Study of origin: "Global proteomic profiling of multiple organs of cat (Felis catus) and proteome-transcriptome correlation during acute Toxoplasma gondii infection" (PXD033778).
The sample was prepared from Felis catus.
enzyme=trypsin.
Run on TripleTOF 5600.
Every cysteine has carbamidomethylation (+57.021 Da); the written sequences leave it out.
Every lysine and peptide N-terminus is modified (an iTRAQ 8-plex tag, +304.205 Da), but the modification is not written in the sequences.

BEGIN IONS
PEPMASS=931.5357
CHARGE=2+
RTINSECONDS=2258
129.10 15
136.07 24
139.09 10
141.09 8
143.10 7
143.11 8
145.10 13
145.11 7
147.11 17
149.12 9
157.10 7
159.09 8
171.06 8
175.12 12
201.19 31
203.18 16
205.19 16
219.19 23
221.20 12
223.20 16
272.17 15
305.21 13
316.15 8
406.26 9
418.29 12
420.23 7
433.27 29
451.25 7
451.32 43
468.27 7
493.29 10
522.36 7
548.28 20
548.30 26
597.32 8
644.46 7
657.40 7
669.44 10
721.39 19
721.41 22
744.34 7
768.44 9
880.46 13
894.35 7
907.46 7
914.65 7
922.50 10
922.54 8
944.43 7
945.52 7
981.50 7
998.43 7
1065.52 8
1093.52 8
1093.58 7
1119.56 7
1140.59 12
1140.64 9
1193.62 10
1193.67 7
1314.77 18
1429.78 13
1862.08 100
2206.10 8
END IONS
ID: QDGQFTVLFAK
Confidence: 0.99
Alternative assignments: none close
Mods: only the fixed ones
Elemental formula: C72[13C]14H136N20[15N]2O23
Share of listed intensity explained: 33%
Species: Felis catus
Order taken from the database: G3-F5, V7-L8
Identified fragments:
mz,ion
1862.08,p
451.32,y1
433.27,b1
548.30,b2
1314.77,y9
880.46,b5
1429.78,y10
669.44,y3
922.54,p-H2O 2+
522.36,y2
1193.67,b8
981.50,b6